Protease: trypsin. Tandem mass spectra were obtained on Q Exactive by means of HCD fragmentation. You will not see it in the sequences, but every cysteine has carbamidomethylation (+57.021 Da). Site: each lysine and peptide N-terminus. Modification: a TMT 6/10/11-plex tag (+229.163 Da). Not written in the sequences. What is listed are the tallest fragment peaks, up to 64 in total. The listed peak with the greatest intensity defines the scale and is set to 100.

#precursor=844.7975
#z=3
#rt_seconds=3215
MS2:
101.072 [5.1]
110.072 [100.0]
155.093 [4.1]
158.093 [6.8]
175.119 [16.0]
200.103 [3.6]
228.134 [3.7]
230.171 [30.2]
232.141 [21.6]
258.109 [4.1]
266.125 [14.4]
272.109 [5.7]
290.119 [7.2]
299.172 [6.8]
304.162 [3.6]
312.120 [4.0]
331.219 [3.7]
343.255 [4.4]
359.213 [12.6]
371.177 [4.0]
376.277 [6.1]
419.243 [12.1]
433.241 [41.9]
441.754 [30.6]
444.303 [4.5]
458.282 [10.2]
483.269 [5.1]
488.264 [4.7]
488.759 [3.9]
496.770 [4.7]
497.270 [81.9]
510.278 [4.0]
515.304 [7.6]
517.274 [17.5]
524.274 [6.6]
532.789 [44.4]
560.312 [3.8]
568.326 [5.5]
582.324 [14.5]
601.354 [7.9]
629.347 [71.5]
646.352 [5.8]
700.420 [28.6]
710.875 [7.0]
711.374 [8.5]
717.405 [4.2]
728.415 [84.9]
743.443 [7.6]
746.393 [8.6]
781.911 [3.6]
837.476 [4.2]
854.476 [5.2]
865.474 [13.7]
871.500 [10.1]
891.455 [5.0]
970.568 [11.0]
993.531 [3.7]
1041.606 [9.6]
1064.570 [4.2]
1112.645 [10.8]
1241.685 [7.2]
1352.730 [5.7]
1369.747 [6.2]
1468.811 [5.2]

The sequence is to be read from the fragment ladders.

The precursor appears at m/z 844.7975 with charge 3+; its neutral mass is 2531.371 Da.

We read the y series from the C-terminus, starting from water plus a proton (19.018):
y1 175.119: +156.101 = R
y2 232.141: +57.022 = G
y(n) 517.274: +285.133 = tentatively E + R, or V + W, order unknown
y(n) 743.443: +226.169 = a gap consistent with L/I + L/I
y(n) 871.500: +128.057 = Q
y(n) 970.568: +99.068 = V
y(n) 1041.606: +71.038 = A
y(n) 1112.645: +71.039 = A
y(n) 1241.685: +129.040 = E
y(n) 1369.747: +128.062 = Q
y(n) 1468.811: +99.064 = V
Between the last y ion and the whole peptide (MH+): 1063.57 = a gap (residues unknown)

b series, reading in from the N-terminus, initial value a proton (1.007):
b1 359.213: +358.206 = E with the terminal +229.16
b2 458.282: +99.069 = V
b3 515.304: +57.022 = G
b4 629.347: +114.043 = N
b5 728.415: +99.068 = V
b6 865.474: +137.059 = H
b7 993.531: +128.057 = Q
b8 1064.570: +71.039 = A

From these steps alone: EVGNVHQAVQEAAVQ<gap 226.169><gap 285.133>GR.

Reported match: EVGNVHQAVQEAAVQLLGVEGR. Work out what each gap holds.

The gap of 226.169 is LL, calculated 226.168.
The gap of 285.133 is GVE, calculated 285.132.
Calculated mass 2531.366 Da; observed 2531.371 Da.

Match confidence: near certain
Identified fragments: Imm-Q 101.07 | Imm-H 110.07 | y1-NH3+ 158.09 | y1+ 175.12 | internal QA 200.10 | internal VQ 228.13 | tag ion 230.17 | y2+ 232.14 | internal QE 258.11 | internal HQ 266.13 | internal QAV 299.17 | a1+ 331.22 | b1+ 359.21 | b6++ 433.24 | b2+ 458.28 | b7-H2O++ 488.26 | b7-NH3++ 488.76 | b7++ 497.27 | b3+ 515.30 | y5+ 517.27 | b8-NH3++ 524.27 | b8++ 532.79 | b9++ 582.32 | a4+ 601.35 | b4+ 629.35 | b10++ 646.35 | a5+ 700.42 | b11++ 710.88 | b11++ isotope 711.37 | b5+ 728.42 | y7+ 743.44 | b12++ 746.39 | b13++ 781.91 | a6+ 837.48 | y8-NH3+ 854.48 | b6+ 865.47 | y8+ 871.50 | y9+ 970.57 | b7+ 993.53 | y10+ 1041.61 | b8+ 1064.57 | y11+ 1112.65 | y12+ 1241.69 | y13-NH3+ 1352.73 | y13+ 1369.75 | y14+ 1468.81